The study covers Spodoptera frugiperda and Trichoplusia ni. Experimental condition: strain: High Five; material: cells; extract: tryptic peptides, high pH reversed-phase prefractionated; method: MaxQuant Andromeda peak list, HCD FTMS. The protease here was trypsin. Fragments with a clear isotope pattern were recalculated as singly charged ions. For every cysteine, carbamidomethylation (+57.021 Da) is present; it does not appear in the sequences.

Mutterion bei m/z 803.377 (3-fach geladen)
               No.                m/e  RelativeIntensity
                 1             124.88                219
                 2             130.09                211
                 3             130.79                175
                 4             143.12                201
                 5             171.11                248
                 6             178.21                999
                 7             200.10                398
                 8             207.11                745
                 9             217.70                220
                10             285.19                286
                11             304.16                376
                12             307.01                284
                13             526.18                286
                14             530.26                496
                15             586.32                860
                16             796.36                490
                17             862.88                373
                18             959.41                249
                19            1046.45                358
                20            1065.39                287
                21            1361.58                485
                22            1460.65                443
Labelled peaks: 143.12 int. GL-CO, 171.11 int. GL, 200.10 b3, 304.16 y2, 530.26 y4, 796.36 y6, 862.88 y13^2+, 959.41 y7, 1046.45 y8, 1361.58 y10, 1460.65 y11
Ranked matches:
1. AAGLNSVATYVEWSYHEPEER | 90%
Modified residues: none; Bond coverage: 9 of 20; Organism: Trichoplusia ni; Residues the ladder does not order: A1-G3, L4-A8, T9-Y10, E12-W13, H16-E17, P18-E19, E20-R21